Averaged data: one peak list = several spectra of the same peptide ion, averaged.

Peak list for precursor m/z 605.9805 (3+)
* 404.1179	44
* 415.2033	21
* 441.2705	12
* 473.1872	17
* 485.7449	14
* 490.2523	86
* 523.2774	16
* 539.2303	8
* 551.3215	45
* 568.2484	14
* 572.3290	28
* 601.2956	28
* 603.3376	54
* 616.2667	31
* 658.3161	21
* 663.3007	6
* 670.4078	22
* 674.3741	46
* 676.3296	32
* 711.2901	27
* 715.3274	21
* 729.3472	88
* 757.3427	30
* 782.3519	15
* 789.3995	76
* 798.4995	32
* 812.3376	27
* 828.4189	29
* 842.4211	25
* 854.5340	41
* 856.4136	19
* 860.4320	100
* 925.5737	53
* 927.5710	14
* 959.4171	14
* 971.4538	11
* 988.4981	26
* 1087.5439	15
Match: VLLDC(+57.02)GAVQADALTVDR, 99%
Modified residues: carbamidomethylation on C5 | Formula: C76H130N22O27S | Theoretical neutral mass: 1814.9196 Da | Intensity explained: 56% | Bond coverage: 10 of 16
Peaks accounted for: y_4 = 490.2523; y_5 = 603.3376; y_6 = 674.3741; y_7 = 789.3995; y_8 = 860.4320; y_9 = 988.4981; y_10 = 1087.5439; b_4 = 441.2705; b_5 = 601.2956; b_6 = 658.3161; b_7 = 729.3472; b_8 = 828.4189; y_8-18 = 842.4211; y_9-17 = 971.4538; y_9-18(2+) = 485.7449; int DC(+57.02)GA = 404.1179

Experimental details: The origin of the sample is Zea mays. Fragmentation technique: CID.